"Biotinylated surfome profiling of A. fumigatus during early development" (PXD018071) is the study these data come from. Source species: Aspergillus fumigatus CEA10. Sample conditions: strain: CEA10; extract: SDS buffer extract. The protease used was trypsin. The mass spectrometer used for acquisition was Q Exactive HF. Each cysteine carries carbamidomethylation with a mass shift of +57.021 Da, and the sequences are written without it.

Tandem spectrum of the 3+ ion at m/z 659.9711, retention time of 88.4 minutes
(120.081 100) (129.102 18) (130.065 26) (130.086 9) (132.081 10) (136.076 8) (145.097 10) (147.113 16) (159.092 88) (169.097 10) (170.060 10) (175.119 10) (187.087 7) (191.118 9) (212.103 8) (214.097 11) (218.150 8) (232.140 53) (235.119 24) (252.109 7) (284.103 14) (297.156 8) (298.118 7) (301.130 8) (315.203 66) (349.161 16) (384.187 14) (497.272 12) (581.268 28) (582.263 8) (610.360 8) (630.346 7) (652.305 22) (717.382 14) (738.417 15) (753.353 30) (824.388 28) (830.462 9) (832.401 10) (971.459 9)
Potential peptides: {"WNPHNPNFFATASFDGR": "99%"}
Molecular formula: C91H120N26O25
Calculated mass: 1976.8918 Da
Mass error: -0.2 ppm
Intensity explained: 57%
Backbone bonds with an ion: 8 of 16
Protein: Protein transport protein sec31 (sec31, Q4X0M4)
Protein positions: 308-324
Organism: Aspergillus fumigatus
Measured neutral mass: 1976.891 Da
Peak labels:
(120.081 100)(imm(F)) (129.102 18)(?) (130.065 26)(?) (130.086 9)(?) (132.081 10)(?) (136.076 8)(?) (145.097 10)(?) (147.113 16)(?) (159.092 88)(imm(W)) (169.097 10)(?) (170.060 10)(?) (175.119 10)(y1+) (187.087 7)(?) (191.118 9)(?) (212.103 8)(int. NP) (214.097 11)(?) (218.150 8)(?) (232.140 53)(y2+) (235.119 24)(int. PH) (252.109 7)(int. HN) (284.103 14)(b2-NH3+) (297.156 8)(?) (298.118 7)(?) (301.130 8)(b2+) (315.203 66)(?) (349.161 16)(int. NPH) (384.187 14)(?) (497.272 12)(?) (581.268 28)(y5+) (582.263 8)(?) (610.360 8)(?) (630.346 7)(?) (652.305 22)(y6+) (717.382 14)(?) (738.417 15)(?) (753.353 30)(y7+) (824.388 28)(y8+) (830.462 9)(?) (832.401 10)(?) (971.459 9)(y9+)